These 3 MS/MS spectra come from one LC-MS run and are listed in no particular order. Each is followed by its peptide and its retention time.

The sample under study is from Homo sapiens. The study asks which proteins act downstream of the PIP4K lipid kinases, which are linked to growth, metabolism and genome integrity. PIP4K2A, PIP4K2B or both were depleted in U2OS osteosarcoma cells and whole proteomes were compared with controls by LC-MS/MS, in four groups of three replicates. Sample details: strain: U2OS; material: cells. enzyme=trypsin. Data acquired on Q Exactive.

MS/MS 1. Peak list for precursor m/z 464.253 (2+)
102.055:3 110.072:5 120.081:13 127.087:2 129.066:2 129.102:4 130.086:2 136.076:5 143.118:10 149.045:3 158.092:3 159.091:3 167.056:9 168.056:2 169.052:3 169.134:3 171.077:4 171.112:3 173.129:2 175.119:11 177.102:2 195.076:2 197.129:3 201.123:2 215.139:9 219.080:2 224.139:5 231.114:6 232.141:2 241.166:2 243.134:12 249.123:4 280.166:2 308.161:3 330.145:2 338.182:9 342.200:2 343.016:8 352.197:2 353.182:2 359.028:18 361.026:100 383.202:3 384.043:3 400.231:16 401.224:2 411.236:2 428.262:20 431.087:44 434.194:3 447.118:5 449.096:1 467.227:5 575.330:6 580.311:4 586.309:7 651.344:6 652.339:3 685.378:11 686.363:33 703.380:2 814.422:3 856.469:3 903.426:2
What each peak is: y1 +R 175.12; y4 +PGA 400.23; y5 +W 586.31; y6 +V 685.38; y7 +E 814.42; b2 +LE 243.13; b3 +V 342.20; y1-NH3 158.09; y4-NH3 383.20; a2 215.14; E immonium 102.06; W immonium 159.09
What it could be:
- LEVWPGAR (fairly confident, 90%)
tR = 52.5 min

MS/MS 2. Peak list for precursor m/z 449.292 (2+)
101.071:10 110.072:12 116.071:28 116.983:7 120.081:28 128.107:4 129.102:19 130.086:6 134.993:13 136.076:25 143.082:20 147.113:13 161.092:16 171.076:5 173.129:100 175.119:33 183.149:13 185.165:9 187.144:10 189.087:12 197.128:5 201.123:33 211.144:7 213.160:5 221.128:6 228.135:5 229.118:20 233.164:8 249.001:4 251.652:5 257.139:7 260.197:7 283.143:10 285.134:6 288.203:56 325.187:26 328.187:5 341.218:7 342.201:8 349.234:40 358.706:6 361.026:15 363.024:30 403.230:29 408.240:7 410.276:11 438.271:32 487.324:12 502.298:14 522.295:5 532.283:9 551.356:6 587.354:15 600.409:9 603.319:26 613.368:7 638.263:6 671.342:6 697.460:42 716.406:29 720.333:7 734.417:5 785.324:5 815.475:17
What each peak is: y1 +K 147.11; y2 +I 260.20; y4 +NL 487.32; y5 +I 600.41; y6 +P 697.46; y6(2+) 349.23; b2 +TV 201.12; y1-H2O 129.10; y1-NH3 130.09; a2 173.13; internal PIN 325.19; internal INL 341.22; internal PINL 438.27; internal PINLI 551.36
What it could be:
- TVPINLIK (confident, 99%)
tR = 49.1 min

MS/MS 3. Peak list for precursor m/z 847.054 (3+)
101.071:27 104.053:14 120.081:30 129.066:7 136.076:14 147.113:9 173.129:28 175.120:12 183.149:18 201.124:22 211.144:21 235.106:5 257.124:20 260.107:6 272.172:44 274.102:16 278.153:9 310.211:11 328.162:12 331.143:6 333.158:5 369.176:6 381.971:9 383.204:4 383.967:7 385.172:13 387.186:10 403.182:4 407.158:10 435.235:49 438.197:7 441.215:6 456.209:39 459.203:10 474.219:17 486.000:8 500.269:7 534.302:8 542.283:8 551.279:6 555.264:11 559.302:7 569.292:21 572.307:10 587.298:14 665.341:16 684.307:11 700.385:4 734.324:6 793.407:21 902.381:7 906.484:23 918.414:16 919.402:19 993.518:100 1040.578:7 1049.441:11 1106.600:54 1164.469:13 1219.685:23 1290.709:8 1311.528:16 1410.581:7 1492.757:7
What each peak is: y1 +K 147.11; y2 +M 278.15; y3 +Y 441.22; y4 +N 555.26; y5 +E 684.31; y7 +AY 918.41; y8 +M 1049.44; y9 +D 1164.47; y10 +F 1311.53; y11 +V 1410.58; b2 +GA 129.07; b3 +Q 257.12; b4 +A 328.16; b5 +M 459.20; b7 +QF 734.32; b9 +GQ 919.40; b9-NH3 902.38; a2 101.07; internal PLV 310.21; internal QAM 331.14; internal QFG 333.16; internal YEN 407.16; internal PLVFD 572.31; M immonium 104.05; F immonium 120.08; Y immonium 136.08
What it could be:
- GAQAMQFGQPLVFDMAYENYMK (confident, 99%)
Apparently also in the isolation window: SLSDALISLQMVYPR [z=2] - y1 175.12; b2 201.12; y2 272.17; b4 403.18; y3 435.24; b5 474.22; y4 534.30; y5 665.34; b7 700.39; y6 793.41; y7 906.48; y8 993.52; y9 1106.60; y10 1219.69
tR = 147.4 min